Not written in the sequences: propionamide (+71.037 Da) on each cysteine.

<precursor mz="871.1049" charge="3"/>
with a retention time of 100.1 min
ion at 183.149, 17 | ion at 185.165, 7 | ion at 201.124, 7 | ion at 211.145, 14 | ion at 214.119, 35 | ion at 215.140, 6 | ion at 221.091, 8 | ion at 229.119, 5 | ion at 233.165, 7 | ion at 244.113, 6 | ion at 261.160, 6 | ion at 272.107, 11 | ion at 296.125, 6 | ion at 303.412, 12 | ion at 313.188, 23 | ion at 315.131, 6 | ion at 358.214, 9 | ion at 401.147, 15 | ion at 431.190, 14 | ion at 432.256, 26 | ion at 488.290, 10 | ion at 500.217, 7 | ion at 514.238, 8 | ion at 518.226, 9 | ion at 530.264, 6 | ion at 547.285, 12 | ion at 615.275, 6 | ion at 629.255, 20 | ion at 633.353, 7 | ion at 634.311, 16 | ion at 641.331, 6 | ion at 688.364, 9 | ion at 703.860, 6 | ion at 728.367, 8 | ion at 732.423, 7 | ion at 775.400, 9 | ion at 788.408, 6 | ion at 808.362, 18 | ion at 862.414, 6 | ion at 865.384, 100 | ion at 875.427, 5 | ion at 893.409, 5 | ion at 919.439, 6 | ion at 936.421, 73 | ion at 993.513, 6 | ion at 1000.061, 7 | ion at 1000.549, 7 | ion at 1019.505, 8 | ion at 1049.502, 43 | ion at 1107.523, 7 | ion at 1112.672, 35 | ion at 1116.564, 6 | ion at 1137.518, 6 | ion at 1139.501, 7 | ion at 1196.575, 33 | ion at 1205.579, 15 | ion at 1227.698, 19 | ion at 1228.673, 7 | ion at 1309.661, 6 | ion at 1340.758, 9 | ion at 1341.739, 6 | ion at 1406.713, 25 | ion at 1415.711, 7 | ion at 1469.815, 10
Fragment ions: 432.256 y4, 547.285 y5 +D, 634.311 y6 +S, 808.362 y7 +C, 865.384 y8 +G, 936.421 y9 +A, 1049.502 y10 +L, 1196.575 y11 +F, 1309.661 y12 +I, 1406.713 y13 +P, 703.860 y13++, 214.119 b2 +VN, 313.188 b3 +V, 688.364 b6 +IDF, 775.400 b7 +S, 1205.579 b11, 1415.711 b13 +PI, 358.214 y3-NH3, 530.264 y5-NH3, 183.149 PI-CO internal, 201.124 SI internal, 211.145 PI internal, 229.119 ID internal, 233.165 IF-CO internal, 261.160 IF internal, 431.190 PFGE internal, 641.331 PFGEPI internal
Peptide call: VNVIDFSPFGEPIFLAGCSDGSIR, probability 99%
Calculated mass: 2610.2788 Da | Precursor error: +5.4 ppm | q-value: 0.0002 | Source protein: Cytoplasmic dynein 2 intermediate chain 1 (DYNC2I1, Q8WVS4) | Protein's organism: Homo sapiens

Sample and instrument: Species sampled: Homo sapiens. Whole-cell lysates of DIPG cells immunoprecipitated with anti-Flag affinity gel, eluates run on SDS-PAGE, Coomassie-stained bands excised, in-gel digested and analysed by LC-MS/MS on a Q Exactive HF; database search against human UniProt at 1% FDR. Experimental condition: material: anti-Flag immunoprecipitate from whole-cell lysate; extract: Flag affinity pull-down, SDS-PAGE gel bands. Digestion: trypsin. Peptides were fragmented with HCD and the spectra were recorded on Q Exactive HF.